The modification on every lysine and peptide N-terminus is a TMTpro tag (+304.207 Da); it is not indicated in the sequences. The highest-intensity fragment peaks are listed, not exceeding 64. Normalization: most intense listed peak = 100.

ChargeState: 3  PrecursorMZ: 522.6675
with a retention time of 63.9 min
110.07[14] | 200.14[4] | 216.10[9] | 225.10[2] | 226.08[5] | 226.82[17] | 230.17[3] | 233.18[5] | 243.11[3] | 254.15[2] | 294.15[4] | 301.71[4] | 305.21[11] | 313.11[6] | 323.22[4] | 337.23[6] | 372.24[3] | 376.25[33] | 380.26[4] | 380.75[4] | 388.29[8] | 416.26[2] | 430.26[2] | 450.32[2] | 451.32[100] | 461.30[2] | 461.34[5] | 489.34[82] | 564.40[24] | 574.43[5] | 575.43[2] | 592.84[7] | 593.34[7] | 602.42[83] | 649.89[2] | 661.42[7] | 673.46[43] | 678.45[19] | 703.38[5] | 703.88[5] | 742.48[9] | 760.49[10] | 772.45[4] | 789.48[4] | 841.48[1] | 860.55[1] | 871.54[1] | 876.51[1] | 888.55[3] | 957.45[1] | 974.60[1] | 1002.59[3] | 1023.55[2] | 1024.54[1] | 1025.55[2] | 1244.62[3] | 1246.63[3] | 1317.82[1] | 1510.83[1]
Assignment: ALLASQNIK
Match confidence: very high
Other contenders: none
Modified residues: only the fixed ones; Formula: C58[13C]14H126N14[15N]4O19; Backbone bonds with an ion: 8 of 8; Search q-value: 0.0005; Source protein: Lipoprotein (Bd1804, Q6MM41); Location: 90-98; Protein's organism: Bdellovibrio bacteriovorus; Neutral mass: 1564.981 Da; Order taken from the database: none
Assignments:
451.32,y1
564.40,y2
678.45,y3
376.25,b1
489.34,b2
602.42,b3
673.46,b4
760.49,b5
888.55,b6
1002.59,b7
661.42,y3-NH3
789.48,y4-NH3
876.51,y5-NH3
742.48,b5-H2O
461.34,a2
860.55,a6
974.60,a7
216.10,internal-SQ
243.11,internal-QN
305.21,tag ion

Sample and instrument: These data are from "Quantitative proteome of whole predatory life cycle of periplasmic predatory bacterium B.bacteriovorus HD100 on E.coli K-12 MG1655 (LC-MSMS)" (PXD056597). The origin of the sample is Bdellovibrio bacteriovorus HD100. Enzymatic digestion was performed using trypsin. Spectra were acquired on Orbitrap Fusion Lumos.